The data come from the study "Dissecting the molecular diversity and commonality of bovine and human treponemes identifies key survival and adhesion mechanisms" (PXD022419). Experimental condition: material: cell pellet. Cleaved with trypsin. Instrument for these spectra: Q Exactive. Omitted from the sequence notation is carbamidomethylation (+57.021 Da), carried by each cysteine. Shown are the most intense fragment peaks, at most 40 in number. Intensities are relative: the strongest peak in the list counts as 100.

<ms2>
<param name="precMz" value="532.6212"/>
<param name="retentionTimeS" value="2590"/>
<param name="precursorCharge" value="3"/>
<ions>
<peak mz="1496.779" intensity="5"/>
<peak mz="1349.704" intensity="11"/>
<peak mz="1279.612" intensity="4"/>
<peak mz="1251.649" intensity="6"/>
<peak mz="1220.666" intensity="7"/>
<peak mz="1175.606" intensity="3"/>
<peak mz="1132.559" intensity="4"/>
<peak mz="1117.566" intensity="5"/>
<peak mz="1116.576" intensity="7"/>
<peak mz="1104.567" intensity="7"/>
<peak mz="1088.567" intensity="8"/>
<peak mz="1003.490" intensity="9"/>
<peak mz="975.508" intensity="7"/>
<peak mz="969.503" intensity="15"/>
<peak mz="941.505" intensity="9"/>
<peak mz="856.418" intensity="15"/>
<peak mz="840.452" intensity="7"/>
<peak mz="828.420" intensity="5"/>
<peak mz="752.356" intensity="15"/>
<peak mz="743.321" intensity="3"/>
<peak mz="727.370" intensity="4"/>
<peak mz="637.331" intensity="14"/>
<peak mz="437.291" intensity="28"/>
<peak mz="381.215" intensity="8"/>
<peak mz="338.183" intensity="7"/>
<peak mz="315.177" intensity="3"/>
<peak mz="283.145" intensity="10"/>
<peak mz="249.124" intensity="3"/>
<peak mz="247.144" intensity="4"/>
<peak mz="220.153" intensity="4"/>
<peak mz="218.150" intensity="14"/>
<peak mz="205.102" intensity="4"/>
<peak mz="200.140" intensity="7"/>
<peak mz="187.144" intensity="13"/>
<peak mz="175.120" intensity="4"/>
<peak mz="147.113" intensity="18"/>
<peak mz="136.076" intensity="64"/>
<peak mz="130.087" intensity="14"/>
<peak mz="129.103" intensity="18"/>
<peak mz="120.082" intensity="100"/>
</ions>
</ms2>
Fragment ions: [(147.113, "y1"), (218.150, "y2"), (381.215, "y3"), (1220.666, "y11"), (1349.704, "y12"), (1496.779, "y13"), (247.144, "b2"), (129.103, "y1-H2O"), (130.087, "y1-NH3"), (200.140, "y2-H2O"), (120.082, "imm(F)"), (136.076, "imm(Y)")]
Match: VFEGERPSSLLYAK
Confidence: 0.90
Modifications: none
Chemical formula: C73H114N18O22
Error: +3.9 ppm
Explained intensity: 55%
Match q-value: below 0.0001
Protein match: Glucose-6-phosphate isomerase (pgi, A0A0B7H033)
Location: 448-461